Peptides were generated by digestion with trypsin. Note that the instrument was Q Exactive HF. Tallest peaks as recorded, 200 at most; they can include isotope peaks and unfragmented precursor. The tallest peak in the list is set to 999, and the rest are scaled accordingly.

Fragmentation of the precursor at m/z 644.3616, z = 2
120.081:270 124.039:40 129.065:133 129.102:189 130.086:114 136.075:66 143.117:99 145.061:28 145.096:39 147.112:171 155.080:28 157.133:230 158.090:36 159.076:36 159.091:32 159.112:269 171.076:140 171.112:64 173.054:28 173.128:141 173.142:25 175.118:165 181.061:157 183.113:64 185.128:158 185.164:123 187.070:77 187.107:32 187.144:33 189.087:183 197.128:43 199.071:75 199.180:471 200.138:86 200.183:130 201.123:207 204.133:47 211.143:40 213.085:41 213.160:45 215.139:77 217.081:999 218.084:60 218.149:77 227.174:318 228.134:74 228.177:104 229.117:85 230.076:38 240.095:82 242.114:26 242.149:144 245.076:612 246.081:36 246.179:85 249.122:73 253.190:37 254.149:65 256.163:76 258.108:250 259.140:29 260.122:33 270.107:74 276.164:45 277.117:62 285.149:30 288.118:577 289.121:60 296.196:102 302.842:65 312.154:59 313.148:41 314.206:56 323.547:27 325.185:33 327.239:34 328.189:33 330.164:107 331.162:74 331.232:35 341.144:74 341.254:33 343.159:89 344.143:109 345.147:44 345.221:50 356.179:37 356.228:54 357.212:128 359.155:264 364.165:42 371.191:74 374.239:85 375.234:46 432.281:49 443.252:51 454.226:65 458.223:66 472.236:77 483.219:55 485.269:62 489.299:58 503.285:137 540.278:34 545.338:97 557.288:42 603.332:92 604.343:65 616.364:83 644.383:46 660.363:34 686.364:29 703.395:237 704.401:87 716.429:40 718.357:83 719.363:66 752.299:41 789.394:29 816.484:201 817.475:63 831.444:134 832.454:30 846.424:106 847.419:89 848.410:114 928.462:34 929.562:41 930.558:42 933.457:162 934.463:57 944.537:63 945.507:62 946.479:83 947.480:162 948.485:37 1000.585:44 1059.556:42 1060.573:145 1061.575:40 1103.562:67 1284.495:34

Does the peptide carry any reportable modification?
No, nothing to report.

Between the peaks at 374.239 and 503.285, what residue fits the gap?
The spacing of 129.046 matches glutamate (E), whose residue mass is 129.043.

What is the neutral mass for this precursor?
1286.709 Da; that is (m/z − 1.00728) times 2.

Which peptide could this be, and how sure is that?
TDAALISLEQVK
Estimated probability: 99%

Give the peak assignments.
* 129.102 = y1-H2O
* 130.086 = y1-NH3
* 147.112 = y1
* 189.087 = a2
* 199.071 = b2-H2O
* 217.081 = b2
* 218.084 = b2 iso1
* 246.179 = y2
* 256.163 = int(AAL)
* 258.108 = int(DAA)
* 260.122 = a3
* 270.107 = b3-H2O
* 288.118 = b3
* 289.121 = b3 iso1
* 296.196 = int(LIS-H2O)
* 312.154 = int(SLE-H2O)
* 314.206 = int(LIS)
* 330.164 = int(SLE)
* 331.162 = a4
* 341.144 = b4-H2O
* 356.228 = y3-H2O
* 357.212 = y3-NH3
* 359.155 = b4
* 371.191 = int(LEQ)
* 374.239 = y3
* 443.252 = int(ISLE)
* 454.226 = b5-H2O
* 458.223 = int(SLEQ)
* 472.236 = b5
* 485.269 = y4-H2O
* 503.285 = y4
* 616.364 = y5
* 686.364 = y6-NH3
* 703.395 = y6
* 704.401 = y6 iso1
* 816.484 = y7
* 929.562 = y8
* 930.558 = y8 iso1
Probably co-isolated: DEVIDNLGTIAK, charge 2, m/z 644.34; its peaks: y2 218.149, b2 245.076, y3 331.232, b3 344.143, y4 432.281, y5 489.299, y7 716.429, y9 944.537